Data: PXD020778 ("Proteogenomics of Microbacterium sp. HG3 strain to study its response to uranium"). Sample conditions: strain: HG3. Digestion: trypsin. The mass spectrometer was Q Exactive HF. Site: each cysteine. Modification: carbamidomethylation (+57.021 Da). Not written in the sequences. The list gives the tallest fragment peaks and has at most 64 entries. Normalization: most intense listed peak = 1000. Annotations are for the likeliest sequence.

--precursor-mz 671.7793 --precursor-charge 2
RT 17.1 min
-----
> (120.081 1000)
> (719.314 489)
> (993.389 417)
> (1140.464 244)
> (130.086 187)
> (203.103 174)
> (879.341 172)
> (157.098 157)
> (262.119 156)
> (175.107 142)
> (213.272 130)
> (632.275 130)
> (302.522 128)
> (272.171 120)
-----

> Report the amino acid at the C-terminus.
Arginine, written R.

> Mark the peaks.
272.171 [y2 +PR], 632.275 [y5 +EAC], 719.314 [y6 +S], 879.341 [y7 +C], 993.389 [y8 +N], 1140.464 [y9 +F], 203.103 [b2 +TT], 175.107 [a2], 262.119 [int. FN], 120.081 [F immonium]

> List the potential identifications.
TTFNCSEACPR
How sure: firm

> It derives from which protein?
Succinate dehydrogenase iron-sulfur subunit (NMQ05_06185, A0ACD4B9V7, Microbacterium maritypicum), residues 225 to 235; number of other genes with the same peptide: 1.

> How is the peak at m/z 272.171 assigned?
You are looking at y2 at m/z 272.171, which corresponds to the last 2 residues (PR), charge 1+.

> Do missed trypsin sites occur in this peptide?
Zero.

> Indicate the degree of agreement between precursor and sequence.
Theoretical m/z = 671.7794, thus error = -0.1 ppm.